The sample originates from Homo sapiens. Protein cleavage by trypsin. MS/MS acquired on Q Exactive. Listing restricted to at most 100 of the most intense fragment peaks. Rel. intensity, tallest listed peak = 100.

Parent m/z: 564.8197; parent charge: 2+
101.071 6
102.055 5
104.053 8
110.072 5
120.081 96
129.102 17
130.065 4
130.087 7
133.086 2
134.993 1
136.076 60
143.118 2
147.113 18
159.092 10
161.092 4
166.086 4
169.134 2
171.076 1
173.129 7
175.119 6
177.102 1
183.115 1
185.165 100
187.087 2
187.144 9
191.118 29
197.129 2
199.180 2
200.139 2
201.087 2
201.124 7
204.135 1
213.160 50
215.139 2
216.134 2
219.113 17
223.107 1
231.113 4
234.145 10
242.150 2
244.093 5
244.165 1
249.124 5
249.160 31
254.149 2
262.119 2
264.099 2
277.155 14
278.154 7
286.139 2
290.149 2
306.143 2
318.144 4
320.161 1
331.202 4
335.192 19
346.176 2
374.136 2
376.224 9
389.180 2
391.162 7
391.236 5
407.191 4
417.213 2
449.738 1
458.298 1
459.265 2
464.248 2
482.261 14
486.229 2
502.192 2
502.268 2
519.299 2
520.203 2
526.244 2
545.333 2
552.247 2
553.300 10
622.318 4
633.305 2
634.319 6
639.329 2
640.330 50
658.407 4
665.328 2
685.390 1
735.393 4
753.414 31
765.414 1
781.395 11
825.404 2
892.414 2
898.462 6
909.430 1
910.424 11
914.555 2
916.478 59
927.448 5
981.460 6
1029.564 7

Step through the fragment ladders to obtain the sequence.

The neutral mass of the precursor (m/z 564.8197, 2+) is 1127.625 Da.

y ions: C-terminus first, starting mass water plus a proton (19.018):
y1 147.113: +128.095 = K
y2 234.145: +87.032 = S
y3 335.192: +101.047 = T
y4 482.261: +147.069 = F
y5 553.300: +71.039 = A
y6 640.330: +87.030 = S
y7 753.414: +113.084 = L/I
y8 916.478: +163.064 = Y
y9 1029.564: +113.086 = L/I
From the end of the y ladder to the whole peptide (MH+): 99.07 = V

b ions: N-terminus first, starting mass one proton (1.007):
b2 213.160: +212.153 = tentatively L/I + V, order unknown
b3 376.224: +163.064 = Y

Matched peptide: VLYLSAFTSK. Calculated mass: 1127.623 Da. Note that the steps do not separate L from I.

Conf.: 0.99
What each peak is:
imm(F) 120.081
y1-H2O 129.102
y1-NH3 130.087
imm(Y) 136.076
y1 147.113
int LS-CO 173.129
int LS-H2O 183.115
a2 185.165
int AF-CO 191.118
int LS 201.124
b2 213.160
y2-H2O 216.134
int AF 219.113
int FT-H2O 231.113
y2 234.145
int FT 249.124
y5 2+ 277.155
int SAF 306.143
int AFT 320.161
y3 335.192
b3 376.224
int SAFT 407.191
y8-H2O 2+ 449.738
y4-H2O 464.248
y4 482.261
y5 553.300
y6-H2O 622.318
y6 640.330
y7 753.414
y8-H2O 898.462
y8 916.478
y9 1029.564